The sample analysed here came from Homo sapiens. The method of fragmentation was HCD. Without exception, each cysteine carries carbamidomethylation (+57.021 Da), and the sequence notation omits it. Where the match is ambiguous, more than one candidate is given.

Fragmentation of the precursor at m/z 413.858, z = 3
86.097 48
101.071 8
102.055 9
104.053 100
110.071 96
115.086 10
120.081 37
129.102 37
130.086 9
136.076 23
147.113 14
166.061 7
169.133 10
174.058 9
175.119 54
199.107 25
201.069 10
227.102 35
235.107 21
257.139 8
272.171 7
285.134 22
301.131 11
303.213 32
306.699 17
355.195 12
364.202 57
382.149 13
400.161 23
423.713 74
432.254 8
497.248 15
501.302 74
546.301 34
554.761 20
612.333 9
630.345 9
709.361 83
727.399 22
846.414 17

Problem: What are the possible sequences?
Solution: MDFHYNEKR
Probability: 0.99

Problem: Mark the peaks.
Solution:
imm E: 102.055
imm M: 104.053
imm H: 110.071
imm F: 120.081
imm Y: 136.076
y1: 175.119
internal-FH-CO: 257.139
internal-FH: 285.134
internal-HY: 301.131
y2: 303.213
internal-DFH: 400.161
y6++: 423.713
y3: 432.254
y7++: 497.248
y4: 546.301
y8++: 554.761
y5: 709.361
y6: 846.414

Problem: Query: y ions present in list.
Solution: y1, y2, y3, y4, y5, y6, y7 and y8.